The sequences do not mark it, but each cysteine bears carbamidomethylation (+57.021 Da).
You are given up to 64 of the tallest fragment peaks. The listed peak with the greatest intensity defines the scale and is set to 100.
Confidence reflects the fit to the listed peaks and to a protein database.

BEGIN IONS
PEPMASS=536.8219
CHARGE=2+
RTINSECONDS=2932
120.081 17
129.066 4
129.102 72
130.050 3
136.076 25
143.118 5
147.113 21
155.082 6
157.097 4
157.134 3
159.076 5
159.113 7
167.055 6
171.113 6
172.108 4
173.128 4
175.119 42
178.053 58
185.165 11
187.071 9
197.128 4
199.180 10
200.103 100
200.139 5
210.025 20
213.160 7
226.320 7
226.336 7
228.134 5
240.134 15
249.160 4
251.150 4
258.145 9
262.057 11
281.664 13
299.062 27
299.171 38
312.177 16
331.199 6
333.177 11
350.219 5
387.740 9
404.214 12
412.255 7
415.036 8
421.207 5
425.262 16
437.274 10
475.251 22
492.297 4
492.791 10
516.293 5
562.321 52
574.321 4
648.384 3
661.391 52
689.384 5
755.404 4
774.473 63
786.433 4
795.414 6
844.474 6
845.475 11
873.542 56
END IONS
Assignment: AQVLVHLHR
Match probability: 99%
Modifications: none | Molecular formula: C48H81N17O11 | Monoisotopic mass: 1071.6301 Da | Matched intensity: 53% | Cleavages seen: 7 of 8 | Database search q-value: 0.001 | Protein match: Gamma-soluble NSF attachment protein (Napg, A6IXL2) | Protein positions: 199-207 | Cleavage: one end was not made by the enzyme
What each peak is:
200.103,b2
774.473,y6
873.542,y7
661.391,y5
562.321,y4
175.119,y1
299.171,b3
425.262,y3
312.177,y2
281.664,y4^2
185.165,internal VL-CO
437.274,y7^2
492.791,y8-NH3^2
387.740,y6^2
213.160,internal VL
412.255,b4
331.199,y5^2
200.139,internal QV-CO
228.134,internal QV
350.219,internal LVH
172.108,a2
251.150,internal HL
648.384,b6

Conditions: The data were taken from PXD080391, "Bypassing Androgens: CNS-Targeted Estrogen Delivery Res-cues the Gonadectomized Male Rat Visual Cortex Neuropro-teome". In terms of species, the sample is from Rattus norvegicus. Sample details: strain: Brown Norway; material: visual cortex; treatment: orchiectomy. Protein cleavage by trypsin. Instrument for these spectra: Orbitrap Exploris 480.